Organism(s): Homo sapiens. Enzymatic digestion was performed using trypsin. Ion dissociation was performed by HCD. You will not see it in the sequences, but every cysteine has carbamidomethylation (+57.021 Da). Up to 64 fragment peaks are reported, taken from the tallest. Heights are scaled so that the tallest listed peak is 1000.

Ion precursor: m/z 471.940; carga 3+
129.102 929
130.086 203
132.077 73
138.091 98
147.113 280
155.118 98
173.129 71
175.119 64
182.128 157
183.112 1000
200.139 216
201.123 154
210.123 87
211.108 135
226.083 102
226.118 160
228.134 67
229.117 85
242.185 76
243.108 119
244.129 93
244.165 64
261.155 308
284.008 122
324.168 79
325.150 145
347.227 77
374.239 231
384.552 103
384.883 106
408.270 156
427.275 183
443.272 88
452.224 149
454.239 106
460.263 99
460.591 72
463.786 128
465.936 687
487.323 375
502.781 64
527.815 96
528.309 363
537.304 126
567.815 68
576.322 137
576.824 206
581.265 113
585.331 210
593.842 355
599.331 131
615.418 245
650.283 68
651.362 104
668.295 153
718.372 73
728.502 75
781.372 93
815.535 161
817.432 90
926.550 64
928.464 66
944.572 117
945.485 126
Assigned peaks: 147.113 [y1 +K], 261.155 [y2 +N], 374.239 [y3 +L], 487.323 [y4 +L], 244.165 [y4(2+)], 615.418 [y5 +K], 728.502 [y6 +L], 815.535 [y7 +S], 408.270 [y7(2+)], 944.572 [y8 +E], 593.842 [y10(2+) +NQ], 228.134 [b2 +QV], 129.102 [y1-18], 130.086 [y1-17], 244.129 [y2-17], 463.786 [y8-18(2+)], 527.815 [y9-18(2+)], 528.309 [y9-17(2+)], 585.331 [y10-17(2+)], 210.123 [b2-18], 211.108 [b2-17], 324.168 [b3-18], 325.150 [b3-17], 452.224 [b4-18], 581.265 [b5-18], 668.295 [b6-18], 200.139 [a2], 465.936 [parent-18(3+)], 173.129 [int(SL-28)], 183.112 [int(SL-18)], 201.123 [int(SL)], 242.185 [int(LK)], 243.108 [int(NQ)]
Possible identities: {"QVNQESLKLLNK": "very strong, 99%"}
PTMs: none
Chemical formula: C61H108N18O20
Calculated monoisotopic mass: 1412.7987 Da
Intensity explained: 70%
Organism: Homo sapiens
Precursor neutral mass: 1412.798 Da
Stretches of unproven order: Q1-V2, N3-Q4